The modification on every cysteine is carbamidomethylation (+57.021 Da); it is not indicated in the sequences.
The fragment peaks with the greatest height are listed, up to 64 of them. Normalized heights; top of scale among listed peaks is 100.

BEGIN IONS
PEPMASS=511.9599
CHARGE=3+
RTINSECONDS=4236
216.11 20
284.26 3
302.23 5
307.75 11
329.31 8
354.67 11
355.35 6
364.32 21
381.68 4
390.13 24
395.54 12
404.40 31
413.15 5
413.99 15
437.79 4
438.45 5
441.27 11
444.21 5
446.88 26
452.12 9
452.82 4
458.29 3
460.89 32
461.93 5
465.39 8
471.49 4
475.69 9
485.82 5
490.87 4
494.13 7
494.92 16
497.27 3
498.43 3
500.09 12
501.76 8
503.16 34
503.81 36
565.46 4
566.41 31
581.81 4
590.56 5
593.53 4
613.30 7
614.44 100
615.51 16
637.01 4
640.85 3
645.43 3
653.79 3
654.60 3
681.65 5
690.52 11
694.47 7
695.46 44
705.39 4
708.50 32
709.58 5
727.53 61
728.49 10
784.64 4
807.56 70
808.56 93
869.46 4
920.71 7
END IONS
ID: K[Label:13C(6)15N(2)]TANIGDVIVCTVK[Label:13C(6)15N(2)]
Estimated probability: 0.99
PTMs: a heavy SILAC label on K1 and a heavy SILAC label on K14; Chemical formula: C53[13C]12H116N14[15N]4O21S; Theoretical neutral mass: 1532.8567 Da; Mass error: +0.8 ppm; Explained intensity: 49%; Backbone bonds with an ion: 6 of 13; From protein: Large ribosomal subunit protein uL14 (rplN, A6QJ82); Residues: 31-44; Protein's organism: Staphylococcus aureus; Order not fixed by the main ion series: K1-I5, V10-C11, T12-K14
Fragment ions:
614.44 y5
807.56 b8
727.53 y6
708.50 b7
460.89 b9²⁺
404.40 b8²⁺
364.32 y6²⁺
615.51 y5+i
413.99 y7²⁺
395.54 b8-H2O²⁺
500.09 y9²⁺
354.67 b7²⁺
307.75 y5²⁺
728.49 y6+i
452.12 b9-H2O²⁺
501.76 b10-H2O²⁺ or b10-NH3²⁺
920.71 b9
355.35 y3
590.56 b11²⁺
471.49 y8²⁺
593.53 b6

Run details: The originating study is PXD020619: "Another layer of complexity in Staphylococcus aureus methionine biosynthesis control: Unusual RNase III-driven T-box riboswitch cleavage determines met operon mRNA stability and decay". In terms of species, the sample is from Staphylococcus aureus subsp. aureus str. Newman. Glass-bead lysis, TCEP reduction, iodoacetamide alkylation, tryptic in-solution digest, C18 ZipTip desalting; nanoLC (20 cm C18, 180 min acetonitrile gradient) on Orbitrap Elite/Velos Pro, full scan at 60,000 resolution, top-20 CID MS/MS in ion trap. Enzyme: trypsin. Fragmented by CID. Fragment masses are of low resolution, good to about 0.5 m/z.